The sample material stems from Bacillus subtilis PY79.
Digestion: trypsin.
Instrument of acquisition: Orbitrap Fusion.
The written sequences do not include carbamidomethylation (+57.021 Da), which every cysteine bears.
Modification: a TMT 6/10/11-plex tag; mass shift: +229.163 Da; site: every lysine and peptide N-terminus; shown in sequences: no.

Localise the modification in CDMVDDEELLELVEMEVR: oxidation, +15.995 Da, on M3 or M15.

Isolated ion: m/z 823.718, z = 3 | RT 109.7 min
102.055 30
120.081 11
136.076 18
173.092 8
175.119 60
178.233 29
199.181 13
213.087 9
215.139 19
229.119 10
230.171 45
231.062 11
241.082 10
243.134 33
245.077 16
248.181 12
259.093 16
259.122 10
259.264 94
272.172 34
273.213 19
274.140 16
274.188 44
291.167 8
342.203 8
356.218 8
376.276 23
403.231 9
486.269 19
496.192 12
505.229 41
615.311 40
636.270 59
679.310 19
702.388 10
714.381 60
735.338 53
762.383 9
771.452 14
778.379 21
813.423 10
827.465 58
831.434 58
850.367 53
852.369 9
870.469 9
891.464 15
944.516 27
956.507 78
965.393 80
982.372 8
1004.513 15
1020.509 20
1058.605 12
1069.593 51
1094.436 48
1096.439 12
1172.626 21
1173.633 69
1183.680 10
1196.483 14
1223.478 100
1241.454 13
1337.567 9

The ions b(3) at 636.270, b(6) at 965.393 and b(8) at 1223.478 fit M15 and not M3. The site of modification is M15; the peptide is CDMVDDEELLELVEM[Oxidation]EVR.

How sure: very high
Fragment assignments:
- b(8), 1223.478
- b(6), 965.393
- y(8)-CH4SO, 956.507
- y(1), 175.119
- y(6)-CH4SO, 714.381
- b(3), 636.270
- y(7)-CH4SO, 827.465
- b(4), 735.338
- b(5), 850.367
- y(9)-CH4SO, 1069.593
- b(7), 1094.436
- cleaved tag, 230.171
- y(2), 274.188
- b(2), 505.229
- y(5)-CH4SO, 615.311
- imm(E), 102.055
- y(6), 778.379
- y(8), 1020.509
- y(5), 679.310
- y(4)-CH4SO, 486.269
- y(7), 891.464
- y(3), 403.231
- int. ELL, 356.218
- int. ELV, 342.203